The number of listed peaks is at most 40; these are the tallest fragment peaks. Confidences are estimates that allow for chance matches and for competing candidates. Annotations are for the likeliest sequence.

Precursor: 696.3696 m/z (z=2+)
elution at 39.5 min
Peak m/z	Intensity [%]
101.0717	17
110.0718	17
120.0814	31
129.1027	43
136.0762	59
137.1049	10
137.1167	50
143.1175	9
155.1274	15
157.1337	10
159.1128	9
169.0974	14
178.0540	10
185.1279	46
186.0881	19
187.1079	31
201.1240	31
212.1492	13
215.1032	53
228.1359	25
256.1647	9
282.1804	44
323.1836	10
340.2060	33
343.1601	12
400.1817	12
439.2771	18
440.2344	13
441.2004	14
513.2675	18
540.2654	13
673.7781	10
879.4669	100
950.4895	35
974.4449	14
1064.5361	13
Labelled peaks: 155.1274 -> y1 | 212.1492 -> y2 | 340.2060 -> y3 | 439.2771 -> y4 | 879.4669 -> y8 | 440.2344 -> y8 2+ | 950.4895 -> y9 | 1064.5361 -> y10 | 215.1032 -> b2 | 513.2675 -> b5 | 137.1167 -> y1-H2O | 323.1836 -> y3-NH3 | 187.1079 -> a2 | 169.0974 -> internal-AP | 186.0881 -> internal-NA | 228.1359 -> internal-IN | 343.1601 -> internal-DIN | 441.2004 -> internal-PDVE | 540.2654 -> internal-PDVEV | 101.0717 -> imm Q
Interpretation: VDINAPDVEVQGK(+8.01)
P(correct): 0.99
Formula: C53[13C]6H98N14[15N]2O22
Calculated monoisotopic mass: 1390.7184 Da
Error: +4.5 ppm
Backbone bonds with an ion: 8 of 12
Precursor neutral mass: 1390.725 Da

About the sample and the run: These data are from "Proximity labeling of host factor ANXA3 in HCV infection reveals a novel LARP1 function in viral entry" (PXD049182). SILAC-labeled Huh7.5 cells, biotin labeling, streptavidin pull-down of mixed light/heavy lysates, SDS-PAGE and in-gel trypsin digestion; nanoAcquity C18 60 min gradient, Q Exactive DDA top15 HCD. The sample: organism: Homo sapiens; hepatitis C virus; strain: Huh7.5; material: cell lysate streptavidin pull-down; extract: biotinylated proteins, streptavidin enrichment, in-gel trypsin digest. Enzymatic digestion was performed using trypsin. Fragmentation by HCD; spectra measured on Q Exactive.